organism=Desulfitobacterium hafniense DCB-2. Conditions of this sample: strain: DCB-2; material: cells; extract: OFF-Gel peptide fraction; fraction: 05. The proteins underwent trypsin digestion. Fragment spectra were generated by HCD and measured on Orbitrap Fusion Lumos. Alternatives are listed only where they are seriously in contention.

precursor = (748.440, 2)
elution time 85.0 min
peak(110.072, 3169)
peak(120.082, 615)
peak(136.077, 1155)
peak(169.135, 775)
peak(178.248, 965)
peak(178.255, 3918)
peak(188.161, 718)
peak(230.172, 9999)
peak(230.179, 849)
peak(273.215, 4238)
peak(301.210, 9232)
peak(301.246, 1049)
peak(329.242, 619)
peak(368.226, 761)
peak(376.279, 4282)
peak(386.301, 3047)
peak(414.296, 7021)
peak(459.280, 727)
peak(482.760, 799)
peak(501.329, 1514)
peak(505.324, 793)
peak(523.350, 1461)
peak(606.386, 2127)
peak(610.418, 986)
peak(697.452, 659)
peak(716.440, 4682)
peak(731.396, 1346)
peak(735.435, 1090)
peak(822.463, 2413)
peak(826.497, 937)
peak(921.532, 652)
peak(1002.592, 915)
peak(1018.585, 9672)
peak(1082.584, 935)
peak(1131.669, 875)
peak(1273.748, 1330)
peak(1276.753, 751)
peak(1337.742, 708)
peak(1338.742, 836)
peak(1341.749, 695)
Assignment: [TMT6plex]-AIPVSEM[Oxidation]FK[TMT6plex]
Match probability: 0.99
Molecular formula: C63[13C]8H116N12[15N]2O18S; Calculated monoisotopic mass: 1494.8522 Da; Intensity explained: 73%; Cleavages seen: 7 of 8; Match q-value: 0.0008; Protein: ABC transporter substrate-binding protein (Dhaf_1947, B8FR72); Measured neutral mass: 1494.865 Da
Interpreted peaks:
immonium F 120.082
intact tag 230.172
a1 273.215
b1 301.210
y1 376.279
a2 386.301
b2 414.296
y2 523.350
y3-CH4SO 606.386
b4 610.418
b5 697.452
prec-CH4SO²⁺ 716.440
y4-CH4SO 735.435
y5-CH4SO 822.463
b6 826.497
y6-CH4SO 921.532
y7-CH4SO 1018.585
y7 1082.584
y8-CH4SO 1131.669